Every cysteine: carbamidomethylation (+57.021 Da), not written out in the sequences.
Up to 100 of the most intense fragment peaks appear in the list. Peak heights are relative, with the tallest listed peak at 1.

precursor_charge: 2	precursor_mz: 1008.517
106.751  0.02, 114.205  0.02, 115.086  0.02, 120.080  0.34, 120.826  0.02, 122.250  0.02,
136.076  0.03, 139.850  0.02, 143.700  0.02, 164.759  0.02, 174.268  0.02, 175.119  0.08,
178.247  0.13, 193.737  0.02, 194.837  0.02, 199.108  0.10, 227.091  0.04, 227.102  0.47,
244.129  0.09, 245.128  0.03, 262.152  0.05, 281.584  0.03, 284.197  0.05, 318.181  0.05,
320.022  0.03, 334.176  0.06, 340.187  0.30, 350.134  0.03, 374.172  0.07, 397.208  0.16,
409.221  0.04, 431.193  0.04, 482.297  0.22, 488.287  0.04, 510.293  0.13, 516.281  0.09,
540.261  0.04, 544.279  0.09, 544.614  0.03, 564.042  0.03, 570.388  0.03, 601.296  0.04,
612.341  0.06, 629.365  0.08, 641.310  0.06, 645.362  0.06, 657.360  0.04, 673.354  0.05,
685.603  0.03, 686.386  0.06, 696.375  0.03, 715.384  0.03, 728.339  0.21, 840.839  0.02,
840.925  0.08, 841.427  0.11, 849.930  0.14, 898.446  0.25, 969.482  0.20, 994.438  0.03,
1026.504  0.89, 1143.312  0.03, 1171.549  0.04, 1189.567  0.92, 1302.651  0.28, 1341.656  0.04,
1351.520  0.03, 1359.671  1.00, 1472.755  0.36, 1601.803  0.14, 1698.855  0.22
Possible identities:
  LGFPELGLYGAGISTMFSR, 0.99
Molecular formula: C93H142N22O26S | Monoisotopic mass: 2015.0186 Da | Matched intensity: 85% | Backbone bonds with an ion: 16 of 18 | Observed mass: 2015.019 Da
Assignments: 120.080: Imm-F; 136.076: Imm-Y; 175.119: y1+; 199.108: int(PE-CO); 227.102: int(PE); 245.128: int(FP); 262.152: y2+; 284.197: int(LGL); 318.181: b3+; 334.176: int(GLY); 340.187: int(PEL); 374.172: int(FPE); 397.208: int(PELG); 409.221: y3+; 431.193: int(GFPE); 510.293: int(PELGL); 516.281: a5+; 540.261: y4+; 544.279: b5+; 629.365: a6+; 641.310: y5+; 657.360: b6+; 673.354: int(PELGLY); 696.375: b7-H2O+; 728.339: y6+; 840.925: y16-H2O++; 841.427: y7+; 849.930: y16++; 898.446: y8+; 969.482: y9+; 1026.504: y10+; 1171.549: y11-H2O+; 1189.567: y11+; 1302.651: y12+; 1341.656: y13-H2O+; 1359.671: y13+; 1472.755: y14+; 1601.803: y15+; 1698.855: y16+

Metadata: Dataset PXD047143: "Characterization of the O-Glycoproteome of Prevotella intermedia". Sample species: Prevotella intermedia ATCC 25611 = DSM 20706. Sample details: strain: ATCC 25611. The peptides come from proteins digested with trypsin. The instrument was Orbitrap Fusion Lumos.